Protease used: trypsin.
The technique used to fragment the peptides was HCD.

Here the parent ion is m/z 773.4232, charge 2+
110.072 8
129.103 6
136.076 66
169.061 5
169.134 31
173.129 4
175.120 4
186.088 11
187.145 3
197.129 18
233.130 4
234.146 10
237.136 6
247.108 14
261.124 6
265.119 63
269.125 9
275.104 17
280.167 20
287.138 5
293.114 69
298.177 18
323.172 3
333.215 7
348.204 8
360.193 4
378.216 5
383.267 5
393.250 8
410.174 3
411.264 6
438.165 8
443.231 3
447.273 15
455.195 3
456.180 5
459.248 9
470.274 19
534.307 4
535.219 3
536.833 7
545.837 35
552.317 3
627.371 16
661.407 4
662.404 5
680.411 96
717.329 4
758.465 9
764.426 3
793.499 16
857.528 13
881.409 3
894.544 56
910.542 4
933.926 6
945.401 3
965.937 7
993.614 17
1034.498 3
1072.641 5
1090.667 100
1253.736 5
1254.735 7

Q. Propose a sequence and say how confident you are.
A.
1. Q(deam)YYPVTIPLHVSK, 99%

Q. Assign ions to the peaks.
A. 110.07 = imm H, 129.10 = y1-H2O, 136.08 = imm Y, 169.13 = PV-CO internal, 197.13 = PV internal, 233.13 = YP-CO internal, 234.15 = y2, 237.14 = HV internal, 261.12 = YP internal, 265.12 = a2, 275.10 = b2-H2O, 280.17 = PVT-H2O internal, 293.11 = b2, 298.18 = PVT internal, 333.22 = y3, 348.20 = PLH internal, 360.19 = YPV internal, 411.26 = PVTI internal, 438.17 = b3-H2O, 447.27 = PLHV internal, 456.18 = b3, 470.27 = y4, 534.31 = PLHVS internal, 535.22 = b4-H2O, 536.83 = y10-H2O++, 545.84 = y10++, 627.37 = y11++, 662.40 = y6-H2O, 680.41 = y6, 793.50 = y7, 894.54 = y8, 993.61 = y9, 1090.67 = y10, 1253.74 = y11, 1254.74 = y11 isotope

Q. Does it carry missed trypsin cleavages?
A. No site was missed.

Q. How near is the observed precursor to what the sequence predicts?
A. Calculated m/z: 773.4192; error: +5.2 ppm.